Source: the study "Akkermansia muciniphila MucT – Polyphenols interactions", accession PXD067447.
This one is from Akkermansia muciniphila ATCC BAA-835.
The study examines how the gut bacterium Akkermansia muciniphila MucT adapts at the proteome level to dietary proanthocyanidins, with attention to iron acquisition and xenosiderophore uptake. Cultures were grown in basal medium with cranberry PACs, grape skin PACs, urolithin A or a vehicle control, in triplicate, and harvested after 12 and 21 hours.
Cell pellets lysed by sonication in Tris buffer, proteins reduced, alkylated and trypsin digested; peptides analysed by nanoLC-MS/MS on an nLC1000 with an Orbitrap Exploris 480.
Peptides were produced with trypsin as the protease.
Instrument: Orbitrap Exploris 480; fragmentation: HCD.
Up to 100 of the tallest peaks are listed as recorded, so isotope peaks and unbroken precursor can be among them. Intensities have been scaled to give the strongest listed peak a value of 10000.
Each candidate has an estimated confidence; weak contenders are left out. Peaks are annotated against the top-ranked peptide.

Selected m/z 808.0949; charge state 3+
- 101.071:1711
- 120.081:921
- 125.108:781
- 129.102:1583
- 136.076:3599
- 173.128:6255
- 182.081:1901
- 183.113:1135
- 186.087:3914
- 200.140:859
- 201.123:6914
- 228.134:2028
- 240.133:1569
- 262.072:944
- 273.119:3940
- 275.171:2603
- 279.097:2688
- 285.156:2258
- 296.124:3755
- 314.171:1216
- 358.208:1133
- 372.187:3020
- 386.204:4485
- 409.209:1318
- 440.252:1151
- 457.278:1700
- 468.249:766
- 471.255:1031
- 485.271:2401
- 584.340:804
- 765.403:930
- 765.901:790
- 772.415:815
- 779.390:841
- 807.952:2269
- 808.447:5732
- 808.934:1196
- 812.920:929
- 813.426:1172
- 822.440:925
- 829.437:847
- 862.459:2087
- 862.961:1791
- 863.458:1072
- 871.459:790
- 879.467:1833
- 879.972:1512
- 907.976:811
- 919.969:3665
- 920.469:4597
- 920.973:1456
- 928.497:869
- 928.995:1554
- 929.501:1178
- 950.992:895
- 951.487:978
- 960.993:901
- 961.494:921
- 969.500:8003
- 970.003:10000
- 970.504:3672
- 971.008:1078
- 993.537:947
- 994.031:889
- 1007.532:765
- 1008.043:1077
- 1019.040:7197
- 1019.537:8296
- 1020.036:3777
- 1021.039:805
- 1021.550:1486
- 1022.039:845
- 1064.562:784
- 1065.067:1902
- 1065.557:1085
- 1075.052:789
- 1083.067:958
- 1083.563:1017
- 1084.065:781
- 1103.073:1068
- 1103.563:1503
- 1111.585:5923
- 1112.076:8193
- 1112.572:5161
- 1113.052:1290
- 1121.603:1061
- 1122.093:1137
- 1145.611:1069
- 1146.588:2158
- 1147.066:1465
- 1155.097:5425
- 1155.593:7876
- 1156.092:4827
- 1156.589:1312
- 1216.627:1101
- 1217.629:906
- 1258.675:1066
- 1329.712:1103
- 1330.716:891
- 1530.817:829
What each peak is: 101.071 Q immonium | 120.081 F immonium | 136.076 Y immonium | 173.128 a2 | 182.081 y1 | 183.113 b2-H2O | 186.087 int(GQ) | 200.140 int(QV-CO) | 201.123 b2 | 228.134 int(QV) | 240.133 b3-H2O | 273.119 int(SGQ) | 279.097 y2-NH3 | 285.156 int(GQV) | 296.124 y2 | 314.171 int(VVD) | 358.208 a4 | 372.187 int(SGQV) | 386.204 b4 | 409.209 y3 | 457.278 a5 | 468.249 b5-NH3 | 485.271 b5 | 584.340 b6 | 779.390 y7 | 812.920 y14^2+ | 813.426 y14^2+ M+1 | 822.440 b15^2+ | 862.459 y15^2+ | 862.961 y15^2+ M+1 | 863.458 y15^2+ M+2 | 919.969 y16^2+ | 920.469 y16^2+ M+1 | 920.973 y16^2+ M+2 | 950.992 b18^2+ | 951.487 b18^2+ M+1 | 960.993 y17-NH3^2+ | 961.494 y17-NH3^2+ M+1 | 969.500 y17^2+ | 970.003 y17^2+ M+1 | 970.504 y17^2+ M+2 | 971.008 y17^2+ M+3 | 1007.532 b19^2+ | 1019.040 y18^2+ | 1019.537 y18^2+ M+1 | 1020.036 y18^2+ M+2 | 1083.067 y19^2+ | 1083.563 y19^2+ M+1 | 1084.065 y19^2+ M+2 | 1103.073 y20-NH3^2+ | 1111.585 y20^2+ | 1146.588 y21-NH3^2+ | 1155.097 y21^2+ | 1155.593 y21^2+ M+1 | 1156.092 y21^2+ M+2 | 1156.589 y21^2+ M+3
Sequence: LSGQVVDVADFERKVAEGILNY 99%
Mass error: +3.7 ppm
Explained intensity: 70%
Bond coverage: 13 of 21
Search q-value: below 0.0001
Protein: Oxidoreductase domain protein (Amuc_2166, B2UPU5)
Protein positions: 419-440